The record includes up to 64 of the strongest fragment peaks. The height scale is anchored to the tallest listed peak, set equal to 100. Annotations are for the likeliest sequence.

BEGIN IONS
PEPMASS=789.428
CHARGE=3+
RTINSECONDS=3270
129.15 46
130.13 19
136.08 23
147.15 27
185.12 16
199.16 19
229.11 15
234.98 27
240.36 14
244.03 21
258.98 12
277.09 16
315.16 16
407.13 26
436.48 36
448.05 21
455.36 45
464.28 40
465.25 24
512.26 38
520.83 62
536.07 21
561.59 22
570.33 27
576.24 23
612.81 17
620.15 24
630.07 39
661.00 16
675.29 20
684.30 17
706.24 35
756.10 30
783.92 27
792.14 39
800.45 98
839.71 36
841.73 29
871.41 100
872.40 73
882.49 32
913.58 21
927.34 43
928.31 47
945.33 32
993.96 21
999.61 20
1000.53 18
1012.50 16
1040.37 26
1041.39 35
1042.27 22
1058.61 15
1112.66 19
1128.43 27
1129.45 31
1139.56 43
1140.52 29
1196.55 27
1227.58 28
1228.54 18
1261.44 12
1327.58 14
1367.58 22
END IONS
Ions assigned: 147.15 is y1, 448.05 is y4, 576.24 is y5, 675.29 is y6, 871.41 is y8, 436.48 is y8^2, 999.61 is y9, 1128.43 is y10, 1227.58 is y11, 244.03 is b2, 407.13 is b7^2, 927.34 is b8, 464.28 is b8^2, 1040.37 is b9, 520.83 is b9^2, 1139.56 is b10, 570.33 is b10^2, 620.15 is b11^2, 1367.58 is b12, 129.15 is y1-18, 1012.50 is a9, 684.30 is b12^2 or a6, 1140.52 is b10 iso1, 1228.54 is y11 iso1
Best match: QDRPQSTNIVVEQPVVQSTLK (firm)
Share of listed intensity explained: 41%; Cleavages seen: 12 of 20; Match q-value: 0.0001; Measured neutral mass: 2365.262 Da; Stretches of unproven order: Q1-D2, R3-T7, P14-V15, S18-L20

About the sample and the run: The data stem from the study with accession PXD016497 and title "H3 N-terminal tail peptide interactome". Sample from Xenopus laevis. The sample: material: egg extract; extract: biotinylated H3.3 N-terminal tail peptide pull-down, streptavidin beads. Protease used: trypsin. MS instrument: Orbitrap Fusion | fragmentation: HCD. Fragment masses are of low resolution, good to about 0.5 m/z.